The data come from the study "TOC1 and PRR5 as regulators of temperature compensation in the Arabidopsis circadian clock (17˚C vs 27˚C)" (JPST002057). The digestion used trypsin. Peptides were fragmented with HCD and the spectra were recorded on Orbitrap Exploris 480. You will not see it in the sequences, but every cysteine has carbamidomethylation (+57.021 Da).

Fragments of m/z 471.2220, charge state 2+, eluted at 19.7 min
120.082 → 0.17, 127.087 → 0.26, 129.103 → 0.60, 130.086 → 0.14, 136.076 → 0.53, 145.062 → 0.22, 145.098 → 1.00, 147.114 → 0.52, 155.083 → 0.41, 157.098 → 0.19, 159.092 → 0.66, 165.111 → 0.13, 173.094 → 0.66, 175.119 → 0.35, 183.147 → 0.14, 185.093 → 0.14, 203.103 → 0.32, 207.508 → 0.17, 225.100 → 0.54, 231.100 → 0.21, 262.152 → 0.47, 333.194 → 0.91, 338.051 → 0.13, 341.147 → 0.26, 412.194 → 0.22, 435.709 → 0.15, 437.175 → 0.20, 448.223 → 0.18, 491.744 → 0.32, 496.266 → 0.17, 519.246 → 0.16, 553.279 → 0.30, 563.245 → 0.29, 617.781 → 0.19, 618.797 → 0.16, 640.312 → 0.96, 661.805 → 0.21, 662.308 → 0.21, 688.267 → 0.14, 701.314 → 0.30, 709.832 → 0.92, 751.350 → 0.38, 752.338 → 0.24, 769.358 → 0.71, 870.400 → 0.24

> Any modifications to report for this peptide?
No modification to report.

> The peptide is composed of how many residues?
A total of 8 residues.

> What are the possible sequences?
  ATESGYWK: confident

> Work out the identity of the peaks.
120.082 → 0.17 unknown, 127.087 → 0.26 unknown, 129.103 → 0.60 y1-H2O, 130.086 → 0.14 y1-NH3, 136.076 → 0.53 Y immonium, 145.062 → 0.22 int SG, 145.098 → 1.00 a2, 147.114 → 0.52 y1, 155.083 → 0.41 b2-H2O, 157.098 → 0.19 unknown, 159.092 → 0.66 W immonium, 165.111 → 0.13 unknown, 173.094 → 0.66 b2, 175.119 → 0.35 unknown, 183.147 → 0.14 unknown, 185.093 → 0.14 unknown, 203.103 → 0.32 int TE-CO, 207.508 → 0.17 unknown, 225.100 → 0.54 unknown, 231.100 → 0.21 int TE, 262.152 → 0.47 unknown, 333.194 → 0.91 y2, 338.051 → 0.13 unknown, 341.147 → 0.26 unknown, 412.194 → 0.22 unknown, 435.709 → 0.15 y7(2+), 437.175 → 0.20 unknown, 448.223 → 0.18 unknown, 491.744 → 0.32 unknown, 496.266 → 0.17 y3, 519.246 → 0.16 unknown, 553.279 → 0.30 y4, 563.245 → 0.29 unknown, 617.781 → 0.19 unknown, 618.797 → 0.16 unknown, 640.312 → 0.96 y5, 661.805 → 0.21 unknown, 662.308 → 0.21 unknown, 688.267 → 0.14 unknown, 701.314 → 0.30 unknown, 709.832 → 0.92 unknown, 751.350 → 0.38 y6-H2O, 752.338 → 0.24 y6-NH3, 769.358 → 0.71 y6, 870.400 → 0.24 y7

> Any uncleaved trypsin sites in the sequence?
Missed cleavages: none.

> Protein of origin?
NAC domain-containing protein 87 (NAC087, Q9FK44), residues 96 to 103 (not unique: other genes encoding it, 2).

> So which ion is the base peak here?
Identity of m/z 145.098: a2 - the first 2 residues (AT), charge 1+, minus CO.